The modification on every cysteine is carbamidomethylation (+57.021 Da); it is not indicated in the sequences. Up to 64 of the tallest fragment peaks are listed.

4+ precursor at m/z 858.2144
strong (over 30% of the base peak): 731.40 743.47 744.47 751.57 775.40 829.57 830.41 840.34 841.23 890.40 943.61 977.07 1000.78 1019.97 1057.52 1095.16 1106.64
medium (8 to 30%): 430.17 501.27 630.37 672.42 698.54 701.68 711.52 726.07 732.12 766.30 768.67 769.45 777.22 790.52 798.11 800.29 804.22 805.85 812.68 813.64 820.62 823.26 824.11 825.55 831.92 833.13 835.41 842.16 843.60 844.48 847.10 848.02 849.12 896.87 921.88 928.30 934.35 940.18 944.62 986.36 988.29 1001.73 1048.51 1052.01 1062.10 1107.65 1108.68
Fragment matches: y4 430.17 | y5 +A 501.27 | y6 +E 630.37 | y7 +I 743.47 | y9 +SL 943.61 | y10 +Y 1106.64 | b6 731.40 | b12^2 711.52 | b16^2 940.18 | b19^3 +IEM 751.57 | b21^3 +AY 829.57 | b25^3 977.07 | b26^3 +A 1000.78 | b28^3 +GL 1057.52 | b13^2 or b20^3 775.40 | y7 M+1 744.47 | y9 M+1 944.62 | y10 M+1 1107.65
Peptide matches:
1) M[+15.9949]KDVLQITPHEIKDTLIEMAYSLIEAGLIK isolated at M+1: 0.85
Modifications: oxidation on M1 | Calculated monoisotopic mass: 3427.8347 Da | Share of listed intensity explained: 41% | Neutral mass: 3428.828 Da (M+1 peak) | Stretches of unproven order: M1-Q6, I7-I12, K13-L16, I17-M19, S22-L23, G27-L28, I29-K30

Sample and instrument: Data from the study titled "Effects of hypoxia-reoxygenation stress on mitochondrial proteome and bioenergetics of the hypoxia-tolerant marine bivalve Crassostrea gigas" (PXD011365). Source organism: Magallana gigas. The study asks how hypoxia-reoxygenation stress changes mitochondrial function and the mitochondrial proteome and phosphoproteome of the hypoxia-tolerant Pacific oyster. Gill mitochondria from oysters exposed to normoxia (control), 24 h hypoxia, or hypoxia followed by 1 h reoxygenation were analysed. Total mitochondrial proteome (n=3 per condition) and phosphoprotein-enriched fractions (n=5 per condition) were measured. Sample details: material: gill mitochondria; extract: phosphoprotein-enriched mitochondrial proteins. The proteins underwent trypsin digestion. Expect fragment mass errors of up to 0.5 m/z.